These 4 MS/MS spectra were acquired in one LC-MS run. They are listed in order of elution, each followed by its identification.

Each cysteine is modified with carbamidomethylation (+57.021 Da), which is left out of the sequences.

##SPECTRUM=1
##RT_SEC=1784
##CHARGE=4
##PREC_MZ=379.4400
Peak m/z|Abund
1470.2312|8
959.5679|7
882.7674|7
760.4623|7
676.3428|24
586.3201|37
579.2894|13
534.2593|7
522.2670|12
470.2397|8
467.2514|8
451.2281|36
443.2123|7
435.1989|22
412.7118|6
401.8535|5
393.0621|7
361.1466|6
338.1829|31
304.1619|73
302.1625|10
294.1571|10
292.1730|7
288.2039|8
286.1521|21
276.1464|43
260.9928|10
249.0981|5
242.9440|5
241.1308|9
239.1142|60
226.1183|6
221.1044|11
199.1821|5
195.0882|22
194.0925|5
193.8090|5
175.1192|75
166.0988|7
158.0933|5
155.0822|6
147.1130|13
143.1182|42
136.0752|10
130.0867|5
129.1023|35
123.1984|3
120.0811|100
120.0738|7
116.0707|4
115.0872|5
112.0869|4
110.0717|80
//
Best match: HTVDQ(+0.98)TRPGAFER
Posterior probability: 95%
Runners-up: HTVDQTRPGAFER picked at isotope +1 (prob. 5%)
Calculated mass: 1513.7274 Da
Taxon: Homo sapiens
Observed mass: 1513.731 Da
Explained peaks (top candidate):
120.08  Imm-F
110.07  Imm-H
175.12  y1
304.16  y2
239.11  b2
451.23  y3
338.18  b3
676.34  y6
435.20  b4-H2O
286.15  y2-H2O
579.29  y5
522.27  y4
221.10  b2-H2O
467.25  y8++
226.12  y3++
155.08  PG internal
158.09  y1-NH3
112.09  Imm-R-NH3

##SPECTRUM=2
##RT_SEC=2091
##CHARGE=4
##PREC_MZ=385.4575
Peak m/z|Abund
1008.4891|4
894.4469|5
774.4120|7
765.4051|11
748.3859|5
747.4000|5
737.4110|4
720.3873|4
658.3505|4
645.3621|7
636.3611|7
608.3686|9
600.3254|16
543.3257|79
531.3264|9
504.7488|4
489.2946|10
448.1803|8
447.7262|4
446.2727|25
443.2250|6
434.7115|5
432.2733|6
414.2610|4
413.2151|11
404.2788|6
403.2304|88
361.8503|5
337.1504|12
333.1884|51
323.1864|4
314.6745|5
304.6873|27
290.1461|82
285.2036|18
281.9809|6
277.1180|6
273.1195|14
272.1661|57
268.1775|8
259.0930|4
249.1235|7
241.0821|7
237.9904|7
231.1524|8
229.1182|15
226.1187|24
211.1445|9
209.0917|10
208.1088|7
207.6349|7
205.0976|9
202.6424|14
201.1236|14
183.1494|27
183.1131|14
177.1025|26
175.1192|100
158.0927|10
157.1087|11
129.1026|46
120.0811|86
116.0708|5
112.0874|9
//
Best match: RKFGFEENKIDR
Posterior probability: 99%
Calculated mass: 1537.8001 Da
Taxon: Homo sapiens
Observed mass: 1537.801 Da
Explained peaks:
175.12  y1
403.23  y3
120.08  Imm-F
290.15  y2
177.10  FG-CO internal
285.20  b2
229.12  ID internal
201.12  ID-CO internal
273.12  y2-NH3
765.41  b6
157.11  y1-H2O
489.29  b4
158.09  y1-NH3
205.10  FG internal
608.37  a5
531.33  y4
112.09  Imm-R-NH3
268.18  b2-NH3
207.63  b3-H2O++
636.36  b5
241.08  EE-H2O internal
645.36  y5
774.41  y6
249.12  FE-CO internal
432.27  b3
443.23  y7-H2O++
277.12  FE internal
404.28  a3
894.45  b7
747.40  b6-H2O
314.67  y5-NH3++
447.73  b7++
1008.49  b8
737.41  a6
259.09  EE internal
323.19  y5++
504.75  b8++
414.26  b3-H2O

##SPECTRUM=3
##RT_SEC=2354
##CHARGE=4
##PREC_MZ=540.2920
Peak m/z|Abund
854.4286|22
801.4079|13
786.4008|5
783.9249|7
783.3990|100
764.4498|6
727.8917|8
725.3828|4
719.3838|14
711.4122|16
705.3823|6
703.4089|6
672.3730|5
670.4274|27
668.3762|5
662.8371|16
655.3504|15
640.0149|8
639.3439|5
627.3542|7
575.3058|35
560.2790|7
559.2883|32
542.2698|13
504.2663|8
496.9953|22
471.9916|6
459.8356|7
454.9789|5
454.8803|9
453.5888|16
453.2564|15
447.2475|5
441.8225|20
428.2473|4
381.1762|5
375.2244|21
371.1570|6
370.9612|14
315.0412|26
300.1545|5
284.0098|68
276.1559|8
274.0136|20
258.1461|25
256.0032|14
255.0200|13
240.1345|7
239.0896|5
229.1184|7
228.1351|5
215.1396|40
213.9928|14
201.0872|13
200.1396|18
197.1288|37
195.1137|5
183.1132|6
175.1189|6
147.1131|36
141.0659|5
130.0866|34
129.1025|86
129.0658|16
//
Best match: ELSSLRDQREQLKAEVEK
Posterior probability: 90%
Calculated mass: 2157.1390 Da
Taxon: Homo sapiens
Observed mass: 2157.139 Da
Explained peaks:
783.40  b7-H2O
129.10  y1-H2O
215.14  a2
147.11  y1
575.31  y5
130.09  y1-NH3
258.15  y2-H2O
375.22  y3
453.59  y11+++ M+1
662.84  b11-H2O++
453.26  y11+++
719.38  b12-H2O++
801.41  b7
542.27  QREQ internal
504.27  y4
276.16  y2
727.89  y12-H2O++
783.92  b13-NH3++
703.41  y6
639.34  y16+++
668.38  b6-H2O
300.15  AEV internal

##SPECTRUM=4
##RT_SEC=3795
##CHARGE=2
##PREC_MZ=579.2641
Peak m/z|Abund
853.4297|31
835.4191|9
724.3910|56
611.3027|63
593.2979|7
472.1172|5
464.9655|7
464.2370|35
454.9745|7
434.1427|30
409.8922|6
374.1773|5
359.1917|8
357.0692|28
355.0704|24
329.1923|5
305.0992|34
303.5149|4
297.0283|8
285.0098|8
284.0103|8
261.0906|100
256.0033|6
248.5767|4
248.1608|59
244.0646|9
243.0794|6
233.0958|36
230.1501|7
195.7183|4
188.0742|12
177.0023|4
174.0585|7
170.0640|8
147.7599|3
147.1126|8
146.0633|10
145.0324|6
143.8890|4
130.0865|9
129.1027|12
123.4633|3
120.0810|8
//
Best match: (+42.01)-MMEIFSETK
Posterior probability: 99%
Calculated mass: 1156.5144 Da
Taxon: Homo sapiens
Observed mass: 1156.514 Da
Explained peaks:
261.09  ME internal
611.30  y5
248.16  y2
724.39  y6
233.10  ME-CO internal
464.24  y4
305.10  b2
853.43  y7
434.14  b3
129.10  y1-H2O
146.06  a1
130.09  y1-NH3
835.42  y7-H2O
120.08  Imm-F
359.19  y3-H2O
147.11  y1
174.06  b1
230.15  y2-H2O
593.30  y5-H2O
243.08  ME-H2O internal
374.18  MEI internal

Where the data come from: This one is from Homo sapiens. Protein digestion was performed with trypsin. Fragmentation = HCD.